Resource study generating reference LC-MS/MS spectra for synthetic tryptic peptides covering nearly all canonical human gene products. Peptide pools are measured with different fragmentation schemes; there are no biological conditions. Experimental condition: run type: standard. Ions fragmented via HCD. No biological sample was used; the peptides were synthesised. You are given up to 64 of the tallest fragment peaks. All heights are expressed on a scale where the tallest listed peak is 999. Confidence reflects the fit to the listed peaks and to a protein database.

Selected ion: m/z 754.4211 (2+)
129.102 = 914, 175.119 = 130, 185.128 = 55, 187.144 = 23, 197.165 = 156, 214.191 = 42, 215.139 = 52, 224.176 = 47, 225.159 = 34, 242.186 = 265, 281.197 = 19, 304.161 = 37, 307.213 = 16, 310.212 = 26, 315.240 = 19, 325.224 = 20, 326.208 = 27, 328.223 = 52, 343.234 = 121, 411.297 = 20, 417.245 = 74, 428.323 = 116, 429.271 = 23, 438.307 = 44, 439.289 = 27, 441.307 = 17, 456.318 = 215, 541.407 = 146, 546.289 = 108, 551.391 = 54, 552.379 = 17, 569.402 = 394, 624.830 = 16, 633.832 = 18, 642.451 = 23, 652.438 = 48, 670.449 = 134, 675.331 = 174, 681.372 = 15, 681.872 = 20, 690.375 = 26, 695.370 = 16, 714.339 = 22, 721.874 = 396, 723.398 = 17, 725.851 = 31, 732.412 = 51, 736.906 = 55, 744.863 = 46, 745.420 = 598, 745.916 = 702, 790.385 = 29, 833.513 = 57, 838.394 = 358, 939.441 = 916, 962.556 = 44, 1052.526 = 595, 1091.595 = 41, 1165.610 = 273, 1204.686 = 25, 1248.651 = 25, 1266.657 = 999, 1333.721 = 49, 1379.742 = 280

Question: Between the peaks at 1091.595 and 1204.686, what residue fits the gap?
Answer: Gap 113.091: leucine or isoleucine (L/I), residue mass 113.084.

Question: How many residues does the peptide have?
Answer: The peptide has 12 residues.

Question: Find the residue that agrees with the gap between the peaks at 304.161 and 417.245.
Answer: Observed 113.084, residue mass 113.084, matched to leucine or isoleucine (L/I).

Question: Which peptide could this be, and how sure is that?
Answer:
1) KITLLTYEEIER - 99%

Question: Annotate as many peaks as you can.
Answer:
y10	1266.657
y7	939.441
precursor-H2O(2+) 13C	745.916
precursor-H2O(2+)	745.420
y8	1052.526
b5	569.402
y6	838.394
y11	1379.742
y9	1165.610
b2	242.186
b4	456.318
y5	675.331
a5	541.407
b6	670.449
y1	175.119
b3	343.234
a4	428.323
y4	546.289
y3	417.245
b7	833.513
b5-H2O	551.391
internal ITL	328.223
internal IT	215.139
b11	1333.721
b6-H2O	652.438
b2-H2O	224.176
b8	962.556
b4-H2O	438.307
a2	214.191
b9	1091.595
y2	304.161
b2-NH3	225.159
b3-NH3	326.208
b4-NH3	439.289
internal ITL-H2O	310.212
y11(2+)	690.375
y10-H2O	1248.651
b10	1204.686
internal IT-CO	187.144
internal TLLT	429.271
a6	642.451
b3-H2O	325.224
y11-H2O(2+) 13C	681.872
a3	315.240
y10(2+)	633.832
b5-NH3	552.379
internal ITLL	441.307
y10-H2O(2+)	624.830
y11-H2O(2+)	681.372

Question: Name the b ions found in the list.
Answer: b2, b3, b4, b5, b6, b7, b8, b9, b10 and b11.